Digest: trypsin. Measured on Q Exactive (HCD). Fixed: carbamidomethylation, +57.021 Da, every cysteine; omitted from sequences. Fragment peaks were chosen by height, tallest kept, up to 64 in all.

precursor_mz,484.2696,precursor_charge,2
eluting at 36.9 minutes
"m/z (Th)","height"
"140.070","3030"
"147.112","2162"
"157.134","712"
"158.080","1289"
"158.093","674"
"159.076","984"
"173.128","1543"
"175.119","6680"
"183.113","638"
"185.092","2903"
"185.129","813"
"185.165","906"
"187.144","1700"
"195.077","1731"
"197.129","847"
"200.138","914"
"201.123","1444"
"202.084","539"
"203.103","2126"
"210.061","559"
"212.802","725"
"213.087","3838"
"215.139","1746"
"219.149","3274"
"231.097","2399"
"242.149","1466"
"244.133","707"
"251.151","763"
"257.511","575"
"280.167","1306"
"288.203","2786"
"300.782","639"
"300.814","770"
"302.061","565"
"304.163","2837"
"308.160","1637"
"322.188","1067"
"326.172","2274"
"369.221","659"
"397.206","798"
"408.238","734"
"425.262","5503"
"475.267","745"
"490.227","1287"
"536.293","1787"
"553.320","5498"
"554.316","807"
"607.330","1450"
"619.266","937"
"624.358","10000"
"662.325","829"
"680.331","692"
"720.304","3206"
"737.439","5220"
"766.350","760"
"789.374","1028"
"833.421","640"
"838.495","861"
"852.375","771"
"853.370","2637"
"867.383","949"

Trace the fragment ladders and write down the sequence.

The precursor is at m/z 484.2696, its charge is 2+, and its neutral mass is 966.525 Da.

y ions in order from the C-terminus, measured from water plus a proton (19.018):
y1 175.119: +156.101 = R
y2 288.203: +113.084 = L/I
y3 425.262: +137.059 = H
y4 553.320: +128.058 = Q
y5 624.358: +71.038 = A
y6 737.439: +113.081 = L/I
y7 838.495: +101.056 = T
Taking the last y ion from MH+ leaves 129.04 = E

The b ladder begins at 1.007 (a proton) and is read from the N-terminus:
b2 231.097: +230.090 = possibly E + T, or M + V
b? 680.331: +449.234 = an unread stretch
From the final b ion to the whole peptide (MH+ minus water): 269.19 = possibly L/I + R

The match is the peptide ETLAQHIR. Its calculated mass is 966.525 Da. The masses do not tell L from I, so that choice is not read from the ladders.

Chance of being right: 99%
Interpreted peaks:
157.134  internal-LA-CO
158.093  y1-NH3
175.119  y1
185.129  internal-LA
187.144  internal-TL-CO
197.129  internal-TL-H2O
203.103  a2
213.087  b2-H2O
215.139  internal-TL
231.097  b2
251.151  internal-HI
288.203  y2
326.172  b3-H2O
369.221  y6 2+
408.238  y3-NH3
425.262  y3
475.267  p-H2O 2+
536.293  y4-NH3
553.320  y4
607.330  y5-NH3
624.358  y5
662.325  b6-H2O
680.331  b6
737.439  y6
838.495  y7